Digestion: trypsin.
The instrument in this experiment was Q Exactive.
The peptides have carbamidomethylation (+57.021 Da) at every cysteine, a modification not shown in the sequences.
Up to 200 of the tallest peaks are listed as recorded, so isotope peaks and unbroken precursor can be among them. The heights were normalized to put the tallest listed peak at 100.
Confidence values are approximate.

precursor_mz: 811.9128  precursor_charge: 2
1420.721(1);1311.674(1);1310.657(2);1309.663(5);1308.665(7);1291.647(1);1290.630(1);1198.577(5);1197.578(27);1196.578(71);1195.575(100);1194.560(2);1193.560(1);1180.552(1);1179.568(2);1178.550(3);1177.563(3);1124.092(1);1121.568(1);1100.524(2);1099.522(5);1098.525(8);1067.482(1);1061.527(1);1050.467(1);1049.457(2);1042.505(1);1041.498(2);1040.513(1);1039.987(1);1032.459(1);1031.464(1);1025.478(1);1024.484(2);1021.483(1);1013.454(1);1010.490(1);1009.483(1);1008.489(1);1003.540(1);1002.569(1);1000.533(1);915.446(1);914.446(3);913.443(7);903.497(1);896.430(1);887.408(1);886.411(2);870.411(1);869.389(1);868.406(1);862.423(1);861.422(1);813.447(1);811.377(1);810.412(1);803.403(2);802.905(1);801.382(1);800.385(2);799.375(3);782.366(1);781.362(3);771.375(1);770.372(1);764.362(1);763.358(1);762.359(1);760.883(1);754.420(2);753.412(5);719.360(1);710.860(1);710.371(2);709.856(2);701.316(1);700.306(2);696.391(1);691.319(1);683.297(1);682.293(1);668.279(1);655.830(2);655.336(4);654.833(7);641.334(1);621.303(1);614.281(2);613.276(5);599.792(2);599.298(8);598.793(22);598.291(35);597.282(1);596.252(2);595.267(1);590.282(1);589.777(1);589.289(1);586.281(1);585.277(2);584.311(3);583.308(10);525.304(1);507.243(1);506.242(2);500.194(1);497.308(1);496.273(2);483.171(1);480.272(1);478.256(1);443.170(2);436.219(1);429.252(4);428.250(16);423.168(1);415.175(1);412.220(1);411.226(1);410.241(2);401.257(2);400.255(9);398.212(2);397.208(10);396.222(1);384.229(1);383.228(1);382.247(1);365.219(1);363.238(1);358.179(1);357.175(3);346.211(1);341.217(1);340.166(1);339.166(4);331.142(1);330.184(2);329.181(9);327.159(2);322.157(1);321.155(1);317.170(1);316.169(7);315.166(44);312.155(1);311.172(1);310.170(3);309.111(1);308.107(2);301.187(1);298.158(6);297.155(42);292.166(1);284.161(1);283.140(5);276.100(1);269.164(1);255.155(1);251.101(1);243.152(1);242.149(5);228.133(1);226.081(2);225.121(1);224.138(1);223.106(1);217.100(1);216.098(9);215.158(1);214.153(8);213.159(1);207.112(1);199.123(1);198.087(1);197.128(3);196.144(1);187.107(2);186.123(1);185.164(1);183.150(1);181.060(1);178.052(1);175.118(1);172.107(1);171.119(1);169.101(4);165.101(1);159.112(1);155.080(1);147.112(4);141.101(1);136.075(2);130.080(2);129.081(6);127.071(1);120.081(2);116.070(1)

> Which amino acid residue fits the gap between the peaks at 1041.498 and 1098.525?
The residue matching the gap of 57.027 is glycine (G), residue mass 57.021.

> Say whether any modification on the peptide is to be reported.
No modifications to list.

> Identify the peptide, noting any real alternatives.
#1 VSQLPGQCGISVSYK (0.99)

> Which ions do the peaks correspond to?
m/z 136.075: immonium Y
m/z 147.112: y1
m/z 155.080: internal-PG
m/z 159.112: a2
m/z 187.107: b2
m/z 198.087: internal-SQ-H2O
m/z 214.153: internal-QL-CO
m/z 215.158: internal-QL-CO+i
m/z 216.098: internal-SQ
m/z 217.100: internal-SQ+i
m/z 223.106: internal-SY-CO
m/z 242.149: internal-QL
m/z 243.152: internal-QL+i
m/z 251.101: internal-SY
m/z 283.140: internal-PGQ
m/z 292.166: y2-H2O
m/z 297.155: b3-H2O
m/z 298.158: b3-H2O+i
m/z 311.172: internal-SQL-H2O
m/z 315.166: b3
m/z 316.169: b3+i
m/z 317.170: b3+2i
m/z 329.181: internal-SQL
m/z 330.184: internal-SQL+i
m/z 331.142: internal-CGI
m/z 396.222: internal-QLPG
m/z 397.208: y3
m/z 398.212: y3+i
m/z 400.255: a4
m/z 401.257: a4+i
m/z 410.241: b4-H2O
m/z 411.226: b4-NH3
m/z 428.250: b4
m/z 429.252: b4+i
m/z 443.170: internal-PGQC
m/z 496.273: y4
m/z 497.308: a5
m/z 500.194: internal-PGQCG
m/z 525.304: b5
m/z 583.308: y5
m/z 584.311: y5+i
m/z 589.289: y11-H2O^2
m/z 589.777: y11-NH3^2
m/z 590.282: y11-NH3^2+i
m/z 598.291: y11^2
m/z 598.793: y11^2+i
m/z 599.298: y11^2+2i
m/z 613.276: internal-PGQCGI
m/z 614.281: internal-PGQCGI+i
m/z 654.833: y12^2
m/z 655.336: y12^2+i
m/z 696.391: y6
m/z 709.856: y13-H2O^2
m/z 753.412: y7
m/z 754.420: y7+i
m/z 802.905: prec-H2O^2
m/z 803.403: prec-NH3^2
m/z 870.411: b8
m/z 913.443: y8
m/z 914.446: y8+i
m/z 915.446: y8+2i
m/z 1040.513: b10
m/z 1041.498: y9
m/z 1042.505: y9+i
m/z 1098.525: y10
m/z 1099.522: y10+i
m/z 1100.524: y10+2i
m/z 1177.563: y11-H2O
m/z 1178.550: y11-NH3
m/z 1195.575: y11
m/z 1196.578: y11+i
m/z 1197.578: y11+2i
m/z 1198.577: y11+3i
m/z 1308.665: y12
m/z 1309.663: y12+i
m/z 1310.657: y12+2i

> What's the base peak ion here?
At m/z 1195.575 the ion is y11, which denotes the last 11 residues (PGQCGISVSYK), charge 1+.

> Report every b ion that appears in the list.
b2, b3, b4, b5, b8 and b10.